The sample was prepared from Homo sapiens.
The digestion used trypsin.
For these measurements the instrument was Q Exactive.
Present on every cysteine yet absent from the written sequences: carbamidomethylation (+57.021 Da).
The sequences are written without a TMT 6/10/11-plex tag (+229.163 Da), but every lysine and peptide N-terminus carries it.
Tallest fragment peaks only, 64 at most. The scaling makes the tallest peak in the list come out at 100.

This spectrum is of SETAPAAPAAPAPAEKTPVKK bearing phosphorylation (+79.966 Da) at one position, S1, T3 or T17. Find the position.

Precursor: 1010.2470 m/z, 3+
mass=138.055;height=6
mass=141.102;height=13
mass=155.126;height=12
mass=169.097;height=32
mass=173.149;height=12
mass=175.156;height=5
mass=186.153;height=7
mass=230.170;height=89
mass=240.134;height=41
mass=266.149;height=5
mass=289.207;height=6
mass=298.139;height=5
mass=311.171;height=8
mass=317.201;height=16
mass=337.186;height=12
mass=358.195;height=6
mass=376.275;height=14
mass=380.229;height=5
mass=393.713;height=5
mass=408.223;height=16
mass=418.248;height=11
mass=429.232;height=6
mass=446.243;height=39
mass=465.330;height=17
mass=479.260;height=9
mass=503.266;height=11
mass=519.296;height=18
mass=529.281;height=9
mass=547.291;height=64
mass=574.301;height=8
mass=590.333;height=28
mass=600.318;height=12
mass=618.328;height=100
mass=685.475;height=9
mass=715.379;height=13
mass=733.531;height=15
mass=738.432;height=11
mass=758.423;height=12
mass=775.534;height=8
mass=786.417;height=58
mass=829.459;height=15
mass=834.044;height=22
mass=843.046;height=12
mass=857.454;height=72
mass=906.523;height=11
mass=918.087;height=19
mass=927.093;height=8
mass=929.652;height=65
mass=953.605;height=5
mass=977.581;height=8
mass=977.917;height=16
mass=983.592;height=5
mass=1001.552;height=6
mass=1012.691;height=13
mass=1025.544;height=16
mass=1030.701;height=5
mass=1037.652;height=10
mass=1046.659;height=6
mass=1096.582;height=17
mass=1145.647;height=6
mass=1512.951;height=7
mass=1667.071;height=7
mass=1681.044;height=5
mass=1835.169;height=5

site: T17 | peptide: SETAPAAPAAPAPAEKT(+79.97)PVKK. Take b3 at 547.291, b4 at 618.328 and b7 at 857.454: this evidence fits T17 and not T3. The signal assigned to b3 at 547.291, b4 at 618.328 and b7 at 857.454 is compatible with T17 and not with S1.

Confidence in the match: 0.99
Fragment annotation:
- 618.328: b4
- 230.170: intact tag
- 857.454: b7
- 929.652: y4
- 547.291: b3
- 786.417: b6
- 240.134: APA internal
- 446.243: b2
- 169.097: AP internal
- 590.333: a4
- 834.044: y9-H3PO4^2+
- 918.087: y11-H3PO4^2+
- 519.296: a3
- 1096.582: b10
- 465.330: y4^2+
- 317.201: b1
- 977.917: precursor-H3PO4^3+ isotope
- 408.223: PAAPA internal
- 1025.544: b9
- 733.531: y2
- 829.459: a7
- 376.275: y1
- 141.102: AP-CO internal
- 1012.691: y5-H3PO4
- 715.379: b5
- 337.186: PAAP internal
- 758.423: a6
- 600.318: b4-H2O
- 418.248: a2
- 1037.652: y14-H3PO4^2+
- 529.281: b3-H2O
- 479.260: PAAPAA internal
- 685.475: y6-H3PO4^2+
- 977.581: precursor-H3PO4^3+
- 311.171: APAA internal
- 1667.071: y9-H3PO4
- 1001.552: b17-H3PO4^2+
- 289.207: a1
- 953.605: y12-H3PO4^2+
- 298.139: PAE internal
- 1835.169: y11-H3PO4
- 266.149: PAP internal